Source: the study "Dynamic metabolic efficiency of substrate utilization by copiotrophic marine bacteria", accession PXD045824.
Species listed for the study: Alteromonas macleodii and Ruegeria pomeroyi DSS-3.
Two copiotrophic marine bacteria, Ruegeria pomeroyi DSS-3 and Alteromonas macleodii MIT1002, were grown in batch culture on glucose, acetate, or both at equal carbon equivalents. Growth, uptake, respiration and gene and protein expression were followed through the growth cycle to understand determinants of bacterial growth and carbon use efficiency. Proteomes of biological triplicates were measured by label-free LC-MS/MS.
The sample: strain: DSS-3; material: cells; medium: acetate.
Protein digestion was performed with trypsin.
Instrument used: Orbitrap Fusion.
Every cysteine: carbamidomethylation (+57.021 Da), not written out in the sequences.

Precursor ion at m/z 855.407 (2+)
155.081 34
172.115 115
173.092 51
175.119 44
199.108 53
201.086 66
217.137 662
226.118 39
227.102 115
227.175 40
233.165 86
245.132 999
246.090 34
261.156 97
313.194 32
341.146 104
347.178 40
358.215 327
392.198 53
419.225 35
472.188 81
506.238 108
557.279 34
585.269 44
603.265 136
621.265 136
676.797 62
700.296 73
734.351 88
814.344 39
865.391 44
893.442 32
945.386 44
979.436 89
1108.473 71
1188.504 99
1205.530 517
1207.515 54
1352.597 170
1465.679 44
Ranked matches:
* MLIFPENMLDNMNK [high]
PTMs: none | Chemical formula: C74H120N18O22S3 | Monoisotopic mass: 1708.7987 Da | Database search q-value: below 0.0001 | Observed mass: 1708.799 Da | Order not shown by the fragments: M1-L2, N13-K14
Interpreted peaks:
261.156: y(2) +NK
392.198: y(3) +M
506.238: y(4) +N
621.265: y(5) +D
734.351: y(6) +L
865.391: y(7) +M
979.436: y(8) +N
1108.473: y(9) +E
1205.530: y(10) +P
603.265: y(10)++
1352.597: y(11) +F
676.797: y(11)++
1465.679: y(12) +I
245.132: b(2) +ML
358.215: b(3) +I
1188.504: y(10)-NH3
217.137: a(2)
199.108: PE-CO internal
227.102: PE internal
227.175: LI internal
246.090: NM internal
341.146: PEN internal
472.188: PENM internal
585.269: PENML internal
700.296: PENMLD internal